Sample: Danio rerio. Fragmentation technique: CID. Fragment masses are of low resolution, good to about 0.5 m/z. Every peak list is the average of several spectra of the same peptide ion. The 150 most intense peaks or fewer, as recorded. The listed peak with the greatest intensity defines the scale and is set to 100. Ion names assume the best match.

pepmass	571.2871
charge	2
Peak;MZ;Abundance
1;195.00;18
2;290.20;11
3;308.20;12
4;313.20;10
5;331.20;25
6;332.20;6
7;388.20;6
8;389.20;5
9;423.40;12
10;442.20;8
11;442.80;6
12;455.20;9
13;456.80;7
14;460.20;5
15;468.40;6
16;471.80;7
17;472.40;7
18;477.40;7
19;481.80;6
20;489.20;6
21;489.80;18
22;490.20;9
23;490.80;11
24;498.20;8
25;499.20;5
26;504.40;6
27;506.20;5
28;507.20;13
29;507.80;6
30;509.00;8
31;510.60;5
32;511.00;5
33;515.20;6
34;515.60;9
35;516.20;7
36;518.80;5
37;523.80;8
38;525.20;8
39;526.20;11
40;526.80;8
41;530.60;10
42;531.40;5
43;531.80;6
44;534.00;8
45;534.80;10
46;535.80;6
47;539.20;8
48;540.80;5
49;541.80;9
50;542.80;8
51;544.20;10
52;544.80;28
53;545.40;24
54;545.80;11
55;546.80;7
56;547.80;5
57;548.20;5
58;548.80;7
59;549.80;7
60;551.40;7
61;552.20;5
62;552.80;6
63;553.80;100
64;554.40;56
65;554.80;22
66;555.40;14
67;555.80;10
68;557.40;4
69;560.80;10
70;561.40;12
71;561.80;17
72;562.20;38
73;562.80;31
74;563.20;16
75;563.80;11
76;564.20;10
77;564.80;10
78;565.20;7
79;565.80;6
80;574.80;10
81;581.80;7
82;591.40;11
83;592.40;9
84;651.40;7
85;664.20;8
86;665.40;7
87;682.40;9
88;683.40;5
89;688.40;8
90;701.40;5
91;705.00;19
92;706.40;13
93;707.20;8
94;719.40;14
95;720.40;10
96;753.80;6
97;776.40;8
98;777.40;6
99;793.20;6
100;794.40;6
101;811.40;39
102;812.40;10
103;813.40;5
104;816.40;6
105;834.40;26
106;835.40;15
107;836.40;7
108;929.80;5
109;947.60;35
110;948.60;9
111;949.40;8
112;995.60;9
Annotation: 195.00 -> b2, 290.20 -> b3-18, 308.20 -> b3, 313.20 -> y3-18, 331.20 -> y3, 460.20 -> y4, 551.40 -> b5, 562.20 -> parent-18^2, 591.40 -> y5, 682.40 -> b6, 683.40 -> b6 13C, 701.40 -> y6-18, 719.40 -> y6, 811.40 -> b7, 812.40 -> b7 13C, 816.40 -> y7-18, 834.40 -> y7, 835.40 -> y7 13C, 947.60 -> y8, 948.60 -> y8 13C, 995.60 -> b9
Interpretation: GHLDKMEPSK - 0.99
Elemental formula: C48H80N14O16S
Theoretical neutral mass: 1140.5597 Da
Intensity explained: 25%
Bonds covered: 7 of 9